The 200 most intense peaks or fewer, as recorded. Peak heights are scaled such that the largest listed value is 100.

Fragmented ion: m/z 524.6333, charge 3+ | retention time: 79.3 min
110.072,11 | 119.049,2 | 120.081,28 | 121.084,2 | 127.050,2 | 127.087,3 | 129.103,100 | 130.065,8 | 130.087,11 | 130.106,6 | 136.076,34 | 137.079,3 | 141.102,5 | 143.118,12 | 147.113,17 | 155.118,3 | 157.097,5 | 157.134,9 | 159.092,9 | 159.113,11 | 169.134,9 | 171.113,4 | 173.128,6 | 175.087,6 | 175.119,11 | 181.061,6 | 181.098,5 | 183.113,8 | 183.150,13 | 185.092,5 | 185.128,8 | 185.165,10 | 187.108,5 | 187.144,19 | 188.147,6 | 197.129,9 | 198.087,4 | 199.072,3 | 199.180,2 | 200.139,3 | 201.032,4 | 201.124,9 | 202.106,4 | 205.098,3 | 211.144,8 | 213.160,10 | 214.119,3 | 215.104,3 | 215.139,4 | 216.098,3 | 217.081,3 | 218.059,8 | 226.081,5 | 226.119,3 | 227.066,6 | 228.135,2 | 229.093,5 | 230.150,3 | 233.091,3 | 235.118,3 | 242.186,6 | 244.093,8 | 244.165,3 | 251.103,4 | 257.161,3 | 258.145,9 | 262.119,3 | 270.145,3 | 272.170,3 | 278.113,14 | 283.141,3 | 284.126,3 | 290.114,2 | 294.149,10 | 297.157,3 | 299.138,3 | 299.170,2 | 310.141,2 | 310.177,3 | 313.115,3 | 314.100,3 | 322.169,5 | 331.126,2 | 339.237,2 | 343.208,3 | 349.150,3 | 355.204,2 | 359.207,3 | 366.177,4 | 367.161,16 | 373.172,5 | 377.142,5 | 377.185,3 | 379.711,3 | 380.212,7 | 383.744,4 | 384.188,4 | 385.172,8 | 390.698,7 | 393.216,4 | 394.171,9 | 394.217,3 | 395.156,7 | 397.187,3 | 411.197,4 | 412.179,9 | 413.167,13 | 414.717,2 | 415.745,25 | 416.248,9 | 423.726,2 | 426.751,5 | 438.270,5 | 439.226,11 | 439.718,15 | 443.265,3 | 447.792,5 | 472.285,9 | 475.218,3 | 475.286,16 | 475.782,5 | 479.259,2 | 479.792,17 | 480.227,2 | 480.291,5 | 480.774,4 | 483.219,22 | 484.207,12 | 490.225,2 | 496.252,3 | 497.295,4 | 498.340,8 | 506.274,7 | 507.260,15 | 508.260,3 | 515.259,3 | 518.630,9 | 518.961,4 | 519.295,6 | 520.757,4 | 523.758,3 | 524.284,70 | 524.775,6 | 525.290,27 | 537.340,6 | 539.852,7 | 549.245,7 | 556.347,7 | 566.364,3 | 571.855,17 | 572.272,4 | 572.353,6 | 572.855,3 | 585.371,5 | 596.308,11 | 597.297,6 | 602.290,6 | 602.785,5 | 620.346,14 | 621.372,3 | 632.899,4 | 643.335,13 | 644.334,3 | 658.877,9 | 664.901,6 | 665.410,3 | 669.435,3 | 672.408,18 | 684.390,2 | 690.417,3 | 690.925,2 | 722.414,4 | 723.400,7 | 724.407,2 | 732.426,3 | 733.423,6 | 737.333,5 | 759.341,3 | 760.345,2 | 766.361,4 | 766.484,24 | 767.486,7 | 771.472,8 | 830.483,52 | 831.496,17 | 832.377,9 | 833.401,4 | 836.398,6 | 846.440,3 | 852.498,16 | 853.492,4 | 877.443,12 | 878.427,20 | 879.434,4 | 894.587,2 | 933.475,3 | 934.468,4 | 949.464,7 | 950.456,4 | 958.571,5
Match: QDSVAIKPIINVM[+15.9949]K
Confidence: 99%
Mods: oxidation on M13
Precursor error: +1.8 ppm
Intensity explained: 36%
Bond coverage: 12 of 13
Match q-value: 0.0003
Protein: ATP-dependent RNA helicase ROK1 (ROK1, P45818)
Organism: Saccharomyces cerevisiae
Measured neutral mass: 1570.878 Da
Interpreted peaks:
y1 147.113
y2 294.149
y3 393.216
y4 507.260
y5 620.346
y6 733.423
y7 830.483
y7 2+ 415.745
y8 958.571
y8 2+ 479.792
y10 2+ 571.855
y12 2+ 664.901
y13 2+ 722.414
b2 244.093
b3 331.126
y1-H2O 129.103
y1-NH3 130.087
y2-CH4SO 230.150
y4-CH4SO 443.265
y5-CH4SO 556.347
y6-CH4SO 669.435
y7-CH4SO 766.484
y7-CH4SO 2+ 383.744
y8-CH4SO 2+ 447.792
y10-CH4SO 2+ 539.852
y13-CH4SO 2+ 690.417
b2-H2O 226.081
b2-NH3 227.066
b3-H2O 313.115
b3-NH3 314.100
b4-H2O 412.179
b4-NH3 413.167
b5-H2O 483.219
b5-NH3 484.207
b6-H2O 596.308
b6-NH3 597.297
a2 216.098
precursor-H2O 3+ 518.630
internal SVA 258.145
internal IKP 339.237
internal DSVA 373.172
internal PIIN 438.270
internal PIINV 537.340
y1-H2O M+1 130.106
y7 2+ M+1 416.248
y8 2+ M+1 480.291
y4 M+1 508.260
precursor-H2O 3+ M+1 518.961
precursor-H2O 3+ M+2 519.295
y10 2+ M+1 572.353
y10 2+ M+2 572.855
y13-CH4SO 2+ M+1 690.925
y7-CH4SO M+1 767.486

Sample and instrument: Species of origin: Saccharomyces cerevisiae. Conditions of this sample: treatment: anti-FLAG pull-down (bait Xrn1-FLAG); extract: SDS-PAGE in-gel tryptic digest. Proteolysis was carried out with trypsin. The instrument was Q Exactive, and the fragmentation method was HCD.